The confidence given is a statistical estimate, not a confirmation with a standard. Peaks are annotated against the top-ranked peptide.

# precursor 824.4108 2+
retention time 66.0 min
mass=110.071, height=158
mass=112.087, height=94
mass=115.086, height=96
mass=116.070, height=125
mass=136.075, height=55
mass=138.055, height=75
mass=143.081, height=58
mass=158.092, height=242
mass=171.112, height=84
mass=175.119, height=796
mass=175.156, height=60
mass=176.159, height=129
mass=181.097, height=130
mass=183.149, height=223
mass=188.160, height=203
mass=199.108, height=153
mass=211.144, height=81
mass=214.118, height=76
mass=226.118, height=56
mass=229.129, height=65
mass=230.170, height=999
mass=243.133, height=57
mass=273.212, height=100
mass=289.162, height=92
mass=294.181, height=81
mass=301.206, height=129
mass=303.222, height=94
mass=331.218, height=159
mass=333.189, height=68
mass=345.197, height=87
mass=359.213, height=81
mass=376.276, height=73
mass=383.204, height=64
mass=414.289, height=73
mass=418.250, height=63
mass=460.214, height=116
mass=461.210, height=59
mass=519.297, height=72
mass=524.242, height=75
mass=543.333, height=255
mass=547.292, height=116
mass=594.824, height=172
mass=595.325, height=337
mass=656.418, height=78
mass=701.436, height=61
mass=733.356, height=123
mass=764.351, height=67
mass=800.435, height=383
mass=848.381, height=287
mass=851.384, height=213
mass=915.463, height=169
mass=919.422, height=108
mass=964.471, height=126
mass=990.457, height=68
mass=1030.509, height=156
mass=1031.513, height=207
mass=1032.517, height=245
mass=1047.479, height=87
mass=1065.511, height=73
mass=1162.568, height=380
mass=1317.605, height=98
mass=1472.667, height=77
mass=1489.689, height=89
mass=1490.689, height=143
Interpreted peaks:
175.119,y1
800.435,y10
915.463,y11
1317.605,y15
331.218,b1
418.250,b2
547.292,b3
733.356,b5
848.381,b6
919.422,b7
990.457,b8
1047.479,b9
158.092,y1-NH3
229.129,y2-NH3
303.222,a1
519.297,a3
214.118,AAA internal
112.087,imm R-NH3
230.170,tag ion
Possible identities: {"[+229.1629]-TSEADDAAGAAAAAAR": "99%"}
Modifications: a TMT 6/10/11-plex tag on the N-terminus
Formula: C63[13C]4H111N20[15N]O27
Theoretical neutral mass: 1646.8063 Da
Mass error: +0.5 ppm
Explained intensity: 43%
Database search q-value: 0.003
From protein: Junction-mediating and -regulatory protein (JMY, Q8N9B5)
Protein's organism: Homo sapiens

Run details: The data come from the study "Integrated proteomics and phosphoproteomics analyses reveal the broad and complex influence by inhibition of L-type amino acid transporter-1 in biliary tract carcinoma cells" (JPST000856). In terms of species, the sample is from Homo sapiens. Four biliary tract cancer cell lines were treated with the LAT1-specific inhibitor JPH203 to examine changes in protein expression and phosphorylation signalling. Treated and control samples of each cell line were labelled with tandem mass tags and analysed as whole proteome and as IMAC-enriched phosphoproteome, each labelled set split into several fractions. Conditions of this sample: strain: KKU-100; material: biliary tract cancer cells; extract: whole proteome. Cleaved with trypsin. These spectra were measured on Q Exactive.